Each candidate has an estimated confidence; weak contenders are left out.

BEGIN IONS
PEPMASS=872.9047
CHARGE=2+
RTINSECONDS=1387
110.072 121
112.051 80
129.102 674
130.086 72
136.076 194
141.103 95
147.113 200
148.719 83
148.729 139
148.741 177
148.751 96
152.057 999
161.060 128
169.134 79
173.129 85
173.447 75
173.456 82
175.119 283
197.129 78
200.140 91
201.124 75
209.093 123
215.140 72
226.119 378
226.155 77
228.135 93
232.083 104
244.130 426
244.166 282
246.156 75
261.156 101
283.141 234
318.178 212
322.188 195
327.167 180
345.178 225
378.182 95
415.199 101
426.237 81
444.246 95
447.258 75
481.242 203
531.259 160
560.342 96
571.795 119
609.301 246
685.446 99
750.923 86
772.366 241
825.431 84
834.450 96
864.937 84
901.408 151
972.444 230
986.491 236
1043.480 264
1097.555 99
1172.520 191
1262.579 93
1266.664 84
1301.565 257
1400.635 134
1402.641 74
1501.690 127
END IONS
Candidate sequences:
1. DKTVEEAAEYGAYGNK (99%)
Modifications: none
Calculated monoisotopic mass: 1743.7952 Da
Precursor mass error: -0.2 ppm
Matched intensity: 46%
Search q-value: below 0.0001
Order taken from the database: D1-K2, G11-A12
Peak labels: y1-H2O at 129.102, y1-NH3 at 130.086, imm(Y) at 136.076, y1 at 147.113, b2-H2O at 226.119, b2 at 244.130, y2 at 261.156, y3 at 318.178, b3-H2O at 327.167, b3 at 345.178, b4-H2O at 426.237, b4 at 444.246, y4 at 481.242, y6 at 609.301, y7 at 772.366, y8 at 901.408, y9 at 972.444, y10 at 1043.480, y11 at 1172.520, y12 at 1301.565, y13 at 1400.635, y14 at 1501.690

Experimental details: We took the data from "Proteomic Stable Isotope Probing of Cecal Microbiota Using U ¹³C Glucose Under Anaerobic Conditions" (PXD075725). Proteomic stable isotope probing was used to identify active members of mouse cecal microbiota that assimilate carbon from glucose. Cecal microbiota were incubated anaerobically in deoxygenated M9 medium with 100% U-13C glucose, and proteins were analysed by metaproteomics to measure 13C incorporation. Conditions of this sample: organism: mouse cecal microbiota; treatment: 100% U-13C glucose labelling; medium: deoxygenated M9 medium with 0.3 g/L sodium thioglycolate; setting: anaerobic incubation. The protease used was trypsin. Fragmentation by HCD; spectra measured on Orbitrap Fusion Lumos.